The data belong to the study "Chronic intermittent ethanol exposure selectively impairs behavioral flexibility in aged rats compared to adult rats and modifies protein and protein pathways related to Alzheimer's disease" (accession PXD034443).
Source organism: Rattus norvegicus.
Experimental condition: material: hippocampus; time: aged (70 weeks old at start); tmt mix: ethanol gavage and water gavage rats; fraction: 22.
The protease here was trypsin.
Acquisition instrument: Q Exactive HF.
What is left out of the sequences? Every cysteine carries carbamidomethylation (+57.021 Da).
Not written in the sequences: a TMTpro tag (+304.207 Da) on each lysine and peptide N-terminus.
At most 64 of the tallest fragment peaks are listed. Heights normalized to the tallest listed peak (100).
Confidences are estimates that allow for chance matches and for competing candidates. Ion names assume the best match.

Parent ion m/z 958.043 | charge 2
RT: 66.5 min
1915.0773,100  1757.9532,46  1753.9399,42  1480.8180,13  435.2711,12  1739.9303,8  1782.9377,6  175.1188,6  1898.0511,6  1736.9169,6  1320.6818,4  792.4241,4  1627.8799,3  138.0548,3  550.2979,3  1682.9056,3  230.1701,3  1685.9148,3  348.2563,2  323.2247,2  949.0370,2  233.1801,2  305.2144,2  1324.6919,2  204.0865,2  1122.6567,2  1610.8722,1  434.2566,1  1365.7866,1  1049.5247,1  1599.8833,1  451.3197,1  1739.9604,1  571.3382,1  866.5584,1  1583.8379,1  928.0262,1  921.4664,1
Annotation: y1+ = 175.1188 | y3+ = 435.2711 | y4+ = 550.2979 | y6+ = 792.4241 | y7+ = 921.4664 | y8+ = 1049.5247 | b1+ = 434.2566 | b2+ = 866.5584 | b6+ = 1365.7866 | b7+ = 1480.8180 | b8+ = 1627.8799 | a8+ = 1599.8833 | precursor-H2O++ = 949.0370 | precursor+ = 1915.0773 | whole tag = 305.2144
Proposed peptide: EKQELEDFLR
How sure: 99%
Could also be: nothing close
Molecular formula: C73[13C]14H141N17[15N]4O26 | Share of listed intensity explained: 51% | Bond coverage: 8 of 9 | Protein match: Rab GTPase-binding effector protein 1 (Rabep1, O35550) | Residues: 577-586 | Protein's organism: Rattus norvegicus | Measured neutral mass: 1914.071 Da